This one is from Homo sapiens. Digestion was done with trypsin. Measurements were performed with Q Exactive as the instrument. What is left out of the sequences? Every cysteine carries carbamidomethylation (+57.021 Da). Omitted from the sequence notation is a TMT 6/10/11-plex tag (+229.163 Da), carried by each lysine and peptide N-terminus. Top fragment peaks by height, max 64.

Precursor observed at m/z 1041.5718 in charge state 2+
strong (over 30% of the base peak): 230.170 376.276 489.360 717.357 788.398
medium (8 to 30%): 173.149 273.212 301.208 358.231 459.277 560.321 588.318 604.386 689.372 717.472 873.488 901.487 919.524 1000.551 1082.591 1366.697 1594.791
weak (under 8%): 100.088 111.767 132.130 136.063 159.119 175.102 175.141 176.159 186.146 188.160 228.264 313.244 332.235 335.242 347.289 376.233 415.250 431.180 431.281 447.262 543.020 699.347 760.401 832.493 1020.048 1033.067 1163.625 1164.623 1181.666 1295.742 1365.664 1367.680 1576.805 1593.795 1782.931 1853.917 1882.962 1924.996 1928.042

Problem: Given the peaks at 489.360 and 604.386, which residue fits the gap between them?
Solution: Observed 115.026, residue mass 115.027, matched to aspartate (D).

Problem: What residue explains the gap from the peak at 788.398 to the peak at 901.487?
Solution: Subtraction gives 113.089, which matches the residue mass of leucine or isoleucine (L/I) (113.084).

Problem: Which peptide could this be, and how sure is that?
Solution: {"AGTEEAIVYSDIDLK": 0.99}

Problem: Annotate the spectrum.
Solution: y1 376.276, y2 489.360, y3 604.386, y4 717.472, y5 832.493, y6 919.524, y7 1082.591, y8 1181.666, b1 301.208, b2 358.231, b3 459.277, b4 588.318, b5 717.357, b6 788.398, b7 901.487, b8 1000.551, b9 1163.625, b11 1365.664, b13 1593.795, y8-NH3 1164.623, b5-H2O 699.347, a1 273.212, a3 431.281, a4 560.321, a6 760.401, a7 873.488, precursor-NH3++ 1033.067, internal TEEA 431.180, internal AIVY 447.262, whole tag 230.170

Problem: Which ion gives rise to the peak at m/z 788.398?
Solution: That's b6 at m/z 788.398, in other words the first 6 residues (AGTEEA), charge 1+.